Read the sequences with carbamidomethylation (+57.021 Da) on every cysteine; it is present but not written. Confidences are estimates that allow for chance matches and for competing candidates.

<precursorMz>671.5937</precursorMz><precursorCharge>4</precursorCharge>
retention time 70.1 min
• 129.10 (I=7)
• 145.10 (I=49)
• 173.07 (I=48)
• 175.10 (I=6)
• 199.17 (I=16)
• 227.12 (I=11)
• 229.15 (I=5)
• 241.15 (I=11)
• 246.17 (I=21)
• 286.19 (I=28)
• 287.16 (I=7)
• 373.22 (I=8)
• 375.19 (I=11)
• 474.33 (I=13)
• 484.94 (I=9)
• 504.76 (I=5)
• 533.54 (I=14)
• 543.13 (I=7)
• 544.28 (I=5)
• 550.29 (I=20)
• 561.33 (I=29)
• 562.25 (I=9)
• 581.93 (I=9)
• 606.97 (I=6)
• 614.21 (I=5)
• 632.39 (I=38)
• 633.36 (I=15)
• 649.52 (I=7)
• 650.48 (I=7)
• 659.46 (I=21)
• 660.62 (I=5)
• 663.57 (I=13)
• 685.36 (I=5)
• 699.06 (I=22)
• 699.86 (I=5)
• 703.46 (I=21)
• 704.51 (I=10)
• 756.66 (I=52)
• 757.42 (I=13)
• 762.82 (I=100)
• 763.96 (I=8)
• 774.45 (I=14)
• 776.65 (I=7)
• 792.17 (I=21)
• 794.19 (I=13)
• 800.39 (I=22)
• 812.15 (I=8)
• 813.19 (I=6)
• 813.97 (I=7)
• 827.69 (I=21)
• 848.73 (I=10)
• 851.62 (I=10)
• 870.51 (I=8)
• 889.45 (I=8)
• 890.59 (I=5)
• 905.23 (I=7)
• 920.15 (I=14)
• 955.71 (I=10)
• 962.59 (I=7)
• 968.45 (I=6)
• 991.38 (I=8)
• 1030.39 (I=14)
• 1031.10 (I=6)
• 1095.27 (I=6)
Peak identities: {"762.82": "y21+++", "145.10": "a2+", "173.07": "b2+", "632.39": "y6+", "561.33": "y5+", "286.19": "b3+", "800.39": "y22+++", "246.17": "y2+", "659.46": "y13++", "703.46": "y7+", "633.36": "y6+ isotope", "774.45": "y8+", "920.15": "y17++", "1030.39": "y19++", "474.33": "y4+", "794.19": "y15++", "375.19": "y3+", "851.62": "y16++", "704.51": "y7+ isotope", "955.71": "b17++", "562.25": "y5+ isotope", "991.38": "b18++", "889.45": "y9+", "650.48": "y13-H2O++", "175.10": "y1+", "890.59": "y9+ isotope", "685.36": "y7-H2O+", "229.15": "y2-NH3+"}
Hits:
  TALLPEGYHDRLPPYADAAASVEAR - 99%
Chemical formula: C119H183N33O38; Monoisotopic mass: 2682.3402 Da; Bonds covered: 17 of 24; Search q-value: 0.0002; Measured neutral mass: 2682.346 Da

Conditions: The study covers Rhizobium sp. Leaf68 and Sphingomonas sp. Leaf257. Cell pellets lysed in urea with sonication, reduced, alkylated, trypsin digested, C18 desalted; analysed by nanoUPLC on Orbitrap Fusion Tribrid, 3% ACN/0.1% FA resolubilization. Peptides were produced with trypsin as the protease. Instrument used: Orbitrap Fusion. Fragmentation used: HCD. Fragment m/z values are accurate only to about 0.5.